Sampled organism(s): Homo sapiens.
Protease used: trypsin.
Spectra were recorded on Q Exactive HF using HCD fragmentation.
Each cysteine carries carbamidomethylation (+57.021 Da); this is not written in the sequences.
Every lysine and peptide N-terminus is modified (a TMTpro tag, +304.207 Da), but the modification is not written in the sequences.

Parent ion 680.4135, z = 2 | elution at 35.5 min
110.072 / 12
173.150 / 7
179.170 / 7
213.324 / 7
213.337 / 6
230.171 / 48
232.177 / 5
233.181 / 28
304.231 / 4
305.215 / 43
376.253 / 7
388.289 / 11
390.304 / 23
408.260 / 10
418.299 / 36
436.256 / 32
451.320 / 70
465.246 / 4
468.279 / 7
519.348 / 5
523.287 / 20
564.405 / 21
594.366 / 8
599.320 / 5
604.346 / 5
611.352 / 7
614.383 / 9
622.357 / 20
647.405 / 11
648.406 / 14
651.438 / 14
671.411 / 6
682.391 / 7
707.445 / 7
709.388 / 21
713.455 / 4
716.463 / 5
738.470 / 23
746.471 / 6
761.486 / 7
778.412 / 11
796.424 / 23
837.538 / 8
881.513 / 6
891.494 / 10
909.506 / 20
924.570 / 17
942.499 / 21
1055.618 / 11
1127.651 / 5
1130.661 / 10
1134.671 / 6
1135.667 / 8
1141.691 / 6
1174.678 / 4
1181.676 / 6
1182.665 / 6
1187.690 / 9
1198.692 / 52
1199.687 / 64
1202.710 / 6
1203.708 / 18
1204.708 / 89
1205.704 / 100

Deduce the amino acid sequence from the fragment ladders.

Charge 2+ and m/z 680.4135 put the neutral mass of the precursor at 1358.812 Da.

The y-ion series, read from the C-terminus, with a start of 19.018 (water plus a proton):
y1 451.320: +432.302 = K(+304.21)
y2 564.405: +113.085 = L/I
y3 651.438: +87.033 = S
y4 738.470: +87.032 = S
y5 837.538: +99.068 = V
y6 924.570: +87.032 = S
Last y ion to whole peptide (MH+): 435.25 = M with the terminal +304.21

b ladder from the N-terminus, baseline proton = 1.007:
b1 436.256: +435.249 = M with the terminal +304.21
b2 523.287: +87.031 = S
b3 622.357: +99.070 = V
b4 709.388: +87.031 = S
b5 796.424: +87.036 = S
b6 909.506: +113.082 = L/I
How far from the last b ion to MH+ minus water? 432.30 = K(+304.21)

MSVSSIK, calculated mass 1358.809 Da, is the peptide that was matched. The mass differences alone cannot distinguish L from I.

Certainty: 0.99
Explained peaks: 305.215 [intact tag] | 408.260 [a1+] | 436.256 [b1+] | 451.320 [y1+] | 523.287 [b2+] | 564.405 [y2+] | 594.366 [a3+] | 604.346 [b3-H2O+] | 622.357 [b3+] | 651.438 [y3+] | 671.411 [p-H2O++] | 709.388 [b4+] | 738.470 [y4+] | 778.412 [b5-H2O+] | 796.424 [b5+] | 837.538 [y5+] | 881.513 [a6+] | 891.494 [b6-H2O+] | 909.506 [b6+] | 924.570 [y6+]